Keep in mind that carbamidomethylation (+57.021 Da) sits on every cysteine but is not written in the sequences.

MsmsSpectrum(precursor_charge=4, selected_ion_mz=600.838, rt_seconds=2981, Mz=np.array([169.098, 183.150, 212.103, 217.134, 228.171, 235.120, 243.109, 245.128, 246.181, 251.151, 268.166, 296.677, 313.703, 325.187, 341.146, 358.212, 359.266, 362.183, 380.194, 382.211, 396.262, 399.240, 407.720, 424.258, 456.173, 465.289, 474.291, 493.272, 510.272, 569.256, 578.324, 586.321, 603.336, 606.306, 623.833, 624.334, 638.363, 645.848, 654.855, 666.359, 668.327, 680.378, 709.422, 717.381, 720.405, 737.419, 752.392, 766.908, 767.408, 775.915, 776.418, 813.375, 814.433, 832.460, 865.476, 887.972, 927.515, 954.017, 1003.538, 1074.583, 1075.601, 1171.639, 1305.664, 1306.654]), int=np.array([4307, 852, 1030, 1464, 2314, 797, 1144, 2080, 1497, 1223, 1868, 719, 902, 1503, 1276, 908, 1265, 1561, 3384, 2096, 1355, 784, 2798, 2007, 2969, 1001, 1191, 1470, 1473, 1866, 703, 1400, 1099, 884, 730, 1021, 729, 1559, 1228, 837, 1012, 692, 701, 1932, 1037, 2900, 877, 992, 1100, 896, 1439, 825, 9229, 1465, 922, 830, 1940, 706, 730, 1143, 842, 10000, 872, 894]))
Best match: VKPAVNQIEIHPFLPNEDLVK [99%]
Modified residues: none | Elemental formula: C111H178N28O31 | Explained intensity: 78% | Backbone bonds with an ion: 14 of 20 | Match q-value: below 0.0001 | Measured neutral mass: 2399.323 Da | Residues the ladder does not order: V1-K2, P3-A4, V5-Q7, E9-I10, V20-K21
Peak annotations: [(169.10, "internal PA"), (212.10, "internal PN"), (217.13, "internal PF-CO"), (228.17, "b2"), (235.12, "internal HP"), (243.11, "internal NQ"), (245.13, "internal PF"), (246.18, "y2"), (251.15, "internal IH"), (268.17, "internal PAV"), (296.68, "b6-NH3^2"), (325.19, "internal LPN"), (341.15, "internal PNE"), (358.21, "internal PFL"), (359.27, "y3"), (362.18, "internal EIH-H2O"), (380.19, "internal EIH"), (382.21, "internal PAVN"), (396.26, "b4"), (407.72, "y7^2"), (456.17, "internal PNED"), (474.29, "y4"), (510.27, "internal PAVNQ"), (569.26, "internal PNEDL"), (586.32, "y10^2"), (603.34, "y5"), (645.85, "y11-H2O^2"), (654.86, "y11^2"), (668.33, "internal PNEDLV"), (717.38, "y6"), (720.41, "b7-NH3"), (766.91, "y13-H2O^2"), (767.41, "y13-NH3^2"), (775.92, "y13^2"), (776.42, "y13^2 iso1"), (814.43, "y7"), (832.46, "y14^2"), (887.97, "y15-NH3^2"), (927.52, "y8"), (1074.58, "y9"), (1171.64, "y10")]

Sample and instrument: The analysed material came from Fusarium graminearum. Peptides were produced with trypsin as the protease. Tandem mass spectra were obtained on Q Exactive.